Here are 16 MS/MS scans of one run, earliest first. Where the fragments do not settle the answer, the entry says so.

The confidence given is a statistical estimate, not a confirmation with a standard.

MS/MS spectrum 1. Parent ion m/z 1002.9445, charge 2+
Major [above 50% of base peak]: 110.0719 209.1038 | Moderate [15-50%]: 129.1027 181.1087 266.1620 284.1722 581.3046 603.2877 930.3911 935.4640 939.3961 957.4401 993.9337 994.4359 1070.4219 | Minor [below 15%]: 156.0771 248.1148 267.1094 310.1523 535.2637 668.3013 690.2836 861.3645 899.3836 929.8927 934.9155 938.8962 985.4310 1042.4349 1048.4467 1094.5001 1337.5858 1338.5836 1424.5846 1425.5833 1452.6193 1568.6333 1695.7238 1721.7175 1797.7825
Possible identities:
1) HATKDDNEHPQEPAEHK and a sodium ion in place of a proton (+21.982 Da), position not fixed by the fragments: very likely, 90%
Ion assignments: {"imm H": 110.0719, "y1-H2O": 129.1027, "a2": 181.1087, "b2": 209.1038, "y2-H2O": 266.1620, "internal-EH": 267.1094, "y2": 284.1722, "b3": 310.1523, "b5-H2O": 535.2637, "y5": 603.2877, "b6": 668.3013, "b15^2": 861.3645, "b16^2": 929.8927, "y8": 957.4401, "prec-H2O^2": 993.9337, "prec-NH3^2": 994.4359, "b9": 1048.4467, "y9": 1094.5001, "y11": 1337.5858, "y11+i": 1338.5836, "y12": 1452.6193, "y14": 1695.7238, "b15": 1721.7175}

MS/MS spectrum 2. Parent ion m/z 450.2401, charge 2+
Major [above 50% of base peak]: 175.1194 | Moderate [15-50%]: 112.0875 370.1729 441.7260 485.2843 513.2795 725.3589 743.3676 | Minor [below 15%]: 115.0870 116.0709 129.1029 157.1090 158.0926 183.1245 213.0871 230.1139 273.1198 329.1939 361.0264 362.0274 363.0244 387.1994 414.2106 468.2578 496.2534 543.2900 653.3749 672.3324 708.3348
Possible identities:
1) RP(ox)SGVPDR: likely, 75%
Ion assignments: {"imm R-NH3": 112.0875, "y1-H2O": 157.1090, "y1-NH3": 158.0926, "y1": 175.1194, "internal-PD": 213.0871, "y2-NH3": 273.1198, "a3": 329.1939, "y3-NH3": 370.1729, "y3": 387.1994, "b4": 414.2106, "prec-NH3^2": 441.7260, "y4-H2O": 468.2578, "a5": 485.2843, "b5-NH3": 496.2534, "b5": 513.2795, "y5": 543.2900, "b7-NH3": 708.3348, "b7": 725.3589, "y7": 743.3676}

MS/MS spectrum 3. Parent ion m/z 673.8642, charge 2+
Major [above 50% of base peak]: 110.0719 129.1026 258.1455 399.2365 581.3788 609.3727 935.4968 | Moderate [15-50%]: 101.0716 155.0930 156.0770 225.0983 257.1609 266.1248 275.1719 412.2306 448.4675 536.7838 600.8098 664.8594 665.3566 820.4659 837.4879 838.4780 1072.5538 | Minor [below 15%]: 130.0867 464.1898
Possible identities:
1) RIEPIPDNHQK: toss-up, 50%
2) RIEPIPNN(deam)HQK: long shot, 35%
More than one sequence is compatible with the scan.
Ion assignments, taking the likeliest candidate: {"imm Q": 101.0716, "imm H": 110.0719, "y1-H2O": 129.1026, "y1-NH3": 130.0867, "y2-H2O": 257.1609, "y2-NH3": 258.1455, "internal-HQ": 266.1248, "y2": 275.1719, "b3": 399.2365, "y3": 412.2306, "internal-PDNH": 464.1898, "b9^2": 536.7838, "a5": 581.3788, "b10^2": 600.8098, "b5": 609.3727, "prec-H2O^2": 664.8594, "prec-NH3^2": 665.3566, "b8": 935.4968, "b9": 1072.5538}

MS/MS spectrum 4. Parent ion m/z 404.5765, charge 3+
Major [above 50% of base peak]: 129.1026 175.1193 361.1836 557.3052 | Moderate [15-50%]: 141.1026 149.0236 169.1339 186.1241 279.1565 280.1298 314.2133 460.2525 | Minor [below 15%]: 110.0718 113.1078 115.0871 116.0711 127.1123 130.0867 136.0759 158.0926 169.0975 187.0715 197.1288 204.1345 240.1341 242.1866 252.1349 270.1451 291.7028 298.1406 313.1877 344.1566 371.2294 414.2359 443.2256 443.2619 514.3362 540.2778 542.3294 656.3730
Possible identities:
1) LKEK(cam)VPVGER: likely, 65%
2) (cam)-LKEKVPVGER: long shot, 5%
The peaks do not settle the modification site.
Ion assignments, taking the likeliest candidate: {"y1-NH3": 158.0926, "internal-VP-CO": 169.1339, "y1": 175.1193, "internal-GE": 187.0715, "internal-VP": 197.1288, "b2": 242.1866, "y5^2": 279.1565, "y3-NH3": 344.1566, "y3": 361.1836, "b3": 371.2294, "internal-EK(cam)V": 414.2359, "y4-NH3": 443.2256, "internal-KEK(cam)": 443.2619, "y4": 460.2525, "y5-NH3": 540.2778, "internal-KEK(cam)V": 542.3294, "y5": 557.3052, "y6": 656.3730}

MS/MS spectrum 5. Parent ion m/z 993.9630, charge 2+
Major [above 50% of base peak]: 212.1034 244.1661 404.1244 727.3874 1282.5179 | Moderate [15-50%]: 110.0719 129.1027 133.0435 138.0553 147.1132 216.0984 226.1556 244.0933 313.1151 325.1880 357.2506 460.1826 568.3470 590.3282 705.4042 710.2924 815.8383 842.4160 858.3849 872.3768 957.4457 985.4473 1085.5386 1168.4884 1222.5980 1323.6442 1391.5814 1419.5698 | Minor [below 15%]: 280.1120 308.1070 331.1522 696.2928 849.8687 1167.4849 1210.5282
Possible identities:
1) NEC(cam)FLTHKDDHPNLPK with a sodium ion in place of a proton (+21.982 Da) (unlocalised): very likely, 90%
Ion assignments: {"imm H": 110.0719, "y1-H2O": 129.1027, "imm C(cam)": 133.0435, "y1": 147.1132, "internal-PN": 212.1034, "a2": 216.0984, "y2-H2O": 226.1556, "b2": 244.0933, "y2": 244.1661, "internal-C(cam)F-CO": 280.1120, "internal-C(cam)F": 308.1070, "internal-PNL": 325.1880, "y3": 357.2506, "b3": 404.1244, "y5": 568.3470, "y6": 705.4042, "b11^2": 710.2924, "b13^2": 815.8383, "y7": 842.4160, "b14^2": 872.3768, "y8": 957.4457, "prec-NH3^2": 985.4473, "y9": 1085.5386, "y10": 1222.5980, "b10": 1282.5179, "y11": 1323.6442, "a11": 1391.5814, "b11": 1419.5698}

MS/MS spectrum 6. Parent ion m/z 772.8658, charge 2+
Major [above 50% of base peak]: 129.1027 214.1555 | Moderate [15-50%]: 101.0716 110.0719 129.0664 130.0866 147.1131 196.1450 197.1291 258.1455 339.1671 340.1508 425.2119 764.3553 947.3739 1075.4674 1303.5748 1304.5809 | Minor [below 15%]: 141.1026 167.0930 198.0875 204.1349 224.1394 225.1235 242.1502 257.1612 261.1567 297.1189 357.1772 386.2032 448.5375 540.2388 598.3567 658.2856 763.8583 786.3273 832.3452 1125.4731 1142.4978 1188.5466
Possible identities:
1) QIDLKDYEDQQK with a sodium ion in place of a proton (+21.982 Da); the site is not settled: very likely, 90%
Ion assignments: {"a1": 101.0716, "y1-H2O": 129.1027, "y1-NH3": 130.0866, "y1": 147.1131, "a2": 214.1555, "b2-H2O": 224.1394, "b2-NH3": 225.1235, "b2": 242.1502, "y2-H2O": 257.1612, "y2-NH3": 258.1455, "b3-H2O": 339.1671, "b3-NH3": 340.1508, "b3": 357.1772, "y3-NH3": 386.2032, "y4": 540.2388, "b5": 598.3567, "prec-H2O^2": 763.8583, "prec-NH3^2": 764.3553, "y6": 832.3452, "y7": 947.3739, "y8": 1075.4674, "b9-NH3": 1125.4731, "b9": 1142.4978, "y9": 1188.5466, "y10": 1303.5748, "y10+i": 1304.5809}

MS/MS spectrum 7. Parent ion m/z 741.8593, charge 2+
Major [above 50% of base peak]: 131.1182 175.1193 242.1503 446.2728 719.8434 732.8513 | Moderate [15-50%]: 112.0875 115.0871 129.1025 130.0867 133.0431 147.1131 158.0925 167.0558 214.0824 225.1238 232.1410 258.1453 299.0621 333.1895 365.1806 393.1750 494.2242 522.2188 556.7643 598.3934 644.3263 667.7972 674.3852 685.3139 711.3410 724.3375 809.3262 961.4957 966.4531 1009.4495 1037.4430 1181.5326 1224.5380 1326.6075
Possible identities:
1) IQEEGTEVELTGR with a sodium ion in place of a proton (+21.982 Da) (unlocalised): very likely, 90%
Ion assignments: {"imm R-NH3": 112.0875, "y1-NH3": 158.0925, "y1": 175.1193, "b2-NH3": 225.1238, "y2": 232.1410, "b2": 242.1503, "y3": 333.1895, "a3": 365.1806, "b3": 393.1750, "y4": 446.2728, "a4": 494.2242, "b4": 522.2188, "y6": 674.3852, "y12^2": 685.3139, "prec-H2O^2": 732.8513, "b7": 809.3262, "y9": 961.4957, "a9": 1009.4495, "b9": 1037.4430, "y11-NH3": 1224.5380}

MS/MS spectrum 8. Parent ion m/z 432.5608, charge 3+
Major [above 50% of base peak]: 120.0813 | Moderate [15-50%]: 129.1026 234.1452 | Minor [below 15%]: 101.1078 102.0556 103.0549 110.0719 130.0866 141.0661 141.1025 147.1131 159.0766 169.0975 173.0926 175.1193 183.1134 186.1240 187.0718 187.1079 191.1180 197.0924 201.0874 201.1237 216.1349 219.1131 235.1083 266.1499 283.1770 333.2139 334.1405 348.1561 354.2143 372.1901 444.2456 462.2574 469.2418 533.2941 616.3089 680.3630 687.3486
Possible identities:
1) (cam)-FPKADFAEVSK: toss-up, 60%
2) FPK(cam)ADFAEVSK: long shot, 5%
The peaks do not settle the modification site.
Ion assignments, taking the likeliest candidate: {"imm K": 101.1078, "imm E": 102.0556, "imm F": 120.0813, "y1-H2O": 129.1026, "y1-NH3": 130.0866, "y1": 147.1131, "internal-AD-CO": 159.0766, "internal-VS-H2O": 169.0975, "internal-AE-CO": 173.0926, "internal-AD": 187.0718, "internal-VS": 187.1079, "internal-FA-CO": 191.1180, "internal-AE": 201.0874, "y2-H2O": 216.1349, "internal-FA": 219.1131, "y2": 234.1452, "y3": 333.2139, "internal-ADF": 334.1405, "internal-FAE": 348.1561, "y4-H2O": 444.2456, "y4": 462.2574, "y5": 533.2941, "b5": 616.3089, "y6": 680.3630}

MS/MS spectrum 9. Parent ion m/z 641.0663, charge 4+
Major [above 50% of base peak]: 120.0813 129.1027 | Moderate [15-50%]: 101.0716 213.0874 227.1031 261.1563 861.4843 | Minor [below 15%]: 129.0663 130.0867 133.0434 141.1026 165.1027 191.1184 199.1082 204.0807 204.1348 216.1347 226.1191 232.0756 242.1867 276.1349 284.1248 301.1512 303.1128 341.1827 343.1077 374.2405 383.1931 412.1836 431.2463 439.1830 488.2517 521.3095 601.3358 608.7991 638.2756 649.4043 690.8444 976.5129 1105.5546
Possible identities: unassigned

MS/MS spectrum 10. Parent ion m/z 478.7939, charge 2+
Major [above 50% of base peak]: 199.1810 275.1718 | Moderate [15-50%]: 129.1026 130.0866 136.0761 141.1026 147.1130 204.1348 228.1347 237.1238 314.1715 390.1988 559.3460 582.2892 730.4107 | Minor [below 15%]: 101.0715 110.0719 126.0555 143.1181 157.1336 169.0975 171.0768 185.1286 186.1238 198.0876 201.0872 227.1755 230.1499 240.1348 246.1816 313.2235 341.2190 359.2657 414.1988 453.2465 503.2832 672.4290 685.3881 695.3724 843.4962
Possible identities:
1) IIGGLLD(cam)AK: long shot, 15%
2) IIGGLLDAK(cam): long shot, 15%
The peaks do not settle the modification site.
Ion assignments, taking the likeliest candidate: {"y1-H2O": 129.1026, "y1-NH3": 130.0866, "y1": 147.1130, "a2": 199.1810, "b2": 227.1755, "internal-IGG": 228.1347, "a4": 313.2235, "b4": 341.2190, "y3": 390.1988, "y4": 503.2832, "y7": 730.4107, "y8": 843.4962}

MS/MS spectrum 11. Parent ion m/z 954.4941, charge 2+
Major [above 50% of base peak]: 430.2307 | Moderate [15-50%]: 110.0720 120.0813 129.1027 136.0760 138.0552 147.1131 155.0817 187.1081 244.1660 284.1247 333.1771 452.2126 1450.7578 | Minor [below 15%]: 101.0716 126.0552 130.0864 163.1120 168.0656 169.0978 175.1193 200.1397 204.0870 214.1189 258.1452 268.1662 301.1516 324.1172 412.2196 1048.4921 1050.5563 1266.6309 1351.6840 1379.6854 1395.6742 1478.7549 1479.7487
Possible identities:
1) VSVNLEESPAFLAVPGEK plus a sodium ion in place of a proton (+21.982 Da), site not determined: toss-up, 40%
Ion assignments: {"imm F": 120.0813, "y1-H2O": 129.1027, "y1-NH3": 130.0864, "y1": 147.1131, "internal-PG": 155.0817, "b2-H2O": 169.0978, "b2": 187.1081, "internal-VN": 214.1189, "y2-H2O": 258.1452, "b3-H2O": 268.1662, "internal-PGE": 284.1247, "internal-SVN": 301.1516, "y3": 333.1771, "y4-H2O": 412.2196, "y4": 430.2307, "b10": 1048.4921, "y12": 1266.6309, "a13": 1351.6840, "b13": 1379.6854, "y13": 1395.6742, "a14": 1450.7578, "b14": 1478.7549, "b14+i": 1479.7487}

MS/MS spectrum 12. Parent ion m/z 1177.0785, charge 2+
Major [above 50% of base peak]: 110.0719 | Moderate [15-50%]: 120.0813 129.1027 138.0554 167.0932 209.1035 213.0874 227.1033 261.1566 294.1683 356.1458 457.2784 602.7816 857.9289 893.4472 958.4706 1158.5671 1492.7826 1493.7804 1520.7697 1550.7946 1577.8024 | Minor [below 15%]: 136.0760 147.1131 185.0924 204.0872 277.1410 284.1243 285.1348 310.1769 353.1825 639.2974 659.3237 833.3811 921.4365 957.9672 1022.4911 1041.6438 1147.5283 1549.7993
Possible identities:
1) RHPYFYGPELLFH(cam)AEEYK: likely, 70%
Ion assignments: {"imm H": 110.0719, "imm F": 120.0813, "y1-H2O": 129.1027, "imm Y": 136.0760, "y1": 147.1131, "internal-PE": 227.1033, "b2-NH3": 277.1410, "internal-GPE": 284.1243, "b2": 294.1683, "y2": 310.1769, "y5": 639.2974, "y10-H2O^2": 659.3237, "y6": 833.3811, "b13^2": 857.9289, "b14^2": 893.4472, "b7": 921.4365, "b15^2": 957.9672, "b15^2+i": 958.4706, "b16^2": 1022.4911, "b9": 1147.5283, "a12": 1492.7826, "a12+i": 1493.7804, "b12": 1520.7697}

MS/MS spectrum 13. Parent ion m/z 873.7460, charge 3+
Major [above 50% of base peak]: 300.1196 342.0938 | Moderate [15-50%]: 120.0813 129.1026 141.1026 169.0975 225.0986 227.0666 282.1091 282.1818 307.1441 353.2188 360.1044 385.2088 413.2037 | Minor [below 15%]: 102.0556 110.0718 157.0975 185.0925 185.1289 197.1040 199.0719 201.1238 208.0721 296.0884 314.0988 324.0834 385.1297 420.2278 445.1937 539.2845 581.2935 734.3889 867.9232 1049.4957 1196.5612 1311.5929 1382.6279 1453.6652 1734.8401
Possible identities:
1) EDDLPSDLPALAADFAEDK(cam)EIC(cam)K: long shot, 25%
2) EDDLPSDLPALAADFAEDKE(cam)IC(cam)K: long shot, 15%
The peaks do not settle the modification site.
Ion assignments, taking the likeliest candidate: {"a1": 102.0556, "imm F": 120.0813, "y1-H2O": 129.1026, "b2-H2O": 227.0666, "internal-PSD-H2O": 282.1091, "internal-LPA": 282.1818, "internal-PSD": 300.1196, "y2": 307.1441, "b3-H2O": 342.0938, "internal-PALA": 353.2188, "b3": 360.1044, "internal-DLPS": 413.2037, "y3": 420.2278, "internal-PALAAD": 539.2845, "internal-PSDLPA": 581.2935, "y5": 734.3889, "y15^2": 867.9232, "y8": 1049.4957, "y9": 1196.5612, "y10": 1311.5929, "y11": 1382.6279, "y12": 1453.6652, "y15": 1734.8401}

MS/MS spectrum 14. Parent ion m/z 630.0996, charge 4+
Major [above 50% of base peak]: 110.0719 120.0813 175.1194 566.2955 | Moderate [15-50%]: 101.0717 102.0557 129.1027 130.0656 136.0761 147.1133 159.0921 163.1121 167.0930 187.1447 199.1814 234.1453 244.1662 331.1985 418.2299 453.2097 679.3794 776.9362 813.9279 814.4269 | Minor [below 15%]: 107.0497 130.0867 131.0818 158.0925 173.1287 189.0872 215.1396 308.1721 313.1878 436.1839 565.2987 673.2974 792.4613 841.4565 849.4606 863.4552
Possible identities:
1) TLLH(cam)TNVEFNRPFVLIIYDR: long shot, 35%
Ion assignments: {"imm E": 102.0557, "imm H": 110.0719, "imm F": 120.0813, "imm Y": 136.0761, "y1-NH3": 158.0925, "y1": 175.1194, "a2": 187.1447, "b2": 215.1396, "internal-LH(cam)": 308.1721, "y3-NH3": 436.1839, "y3": 453.2097, "y4": 566.2955, "y5": 679.3794, "y12^2": 776.9362, "y6": 792.4613, "b13^2": 813.9279, "b13^2+i": 814.4269, "y13^2": 841.4565, "b14^2": 863.4552}

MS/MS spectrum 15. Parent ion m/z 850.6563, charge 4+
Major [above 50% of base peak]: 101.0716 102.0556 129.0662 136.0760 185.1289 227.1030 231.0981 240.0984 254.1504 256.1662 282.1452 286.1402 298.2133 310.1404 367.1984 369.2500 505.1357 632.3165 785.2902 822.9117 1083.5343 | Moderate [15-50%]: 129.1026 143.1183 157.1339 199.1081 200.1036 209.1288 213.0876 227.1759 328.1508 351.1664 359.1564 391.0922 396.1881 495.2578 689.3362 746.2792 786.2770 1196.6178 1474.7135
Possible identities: no reliable match

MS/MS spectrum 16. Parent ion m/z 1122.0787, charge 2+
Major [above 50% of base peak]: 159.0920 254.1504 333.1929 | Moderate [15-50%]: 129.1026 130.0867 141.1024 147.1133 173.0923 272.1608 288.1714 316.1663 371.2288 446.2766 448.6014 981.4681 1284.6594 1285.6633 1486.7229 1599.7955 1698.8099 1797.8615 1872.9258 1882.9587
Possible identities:
1) ATVVC(cam)LISDFSPSGLEVIWK plus a sodium ion in place of a proton (+21.982 Da), site not determined: very likely, 90%
Ion assignments: {"y1-H2O": 129.1026, "y1-NH3": 130.0867, "y1": 147.1133, "imm W": 159.0920, "b2": 173.0923, "b3-H2O": 254.1504, "b3": 272.1608, "y2-NH3": 316.1663, "y2": 333.1929, "b4": 371.2288, "y3": 446.2766, "y11": 1284.6594, "y11+i": 1285.6633, "y13": 1486.7229, "y14": 1599.7955, "b16": 1698.8099, "b17": 1797.8615, "y16": 1872.9258}

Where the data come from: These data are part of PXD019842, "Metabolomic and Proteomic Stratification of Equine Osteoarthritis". The sample was sourced from Equus caballus. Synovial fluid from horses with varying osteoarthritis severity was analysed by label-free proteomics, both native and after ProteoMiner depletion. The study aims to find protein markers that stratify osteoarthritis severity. Proteolysis was carried out with trypsin. Spectra from Q Exactive.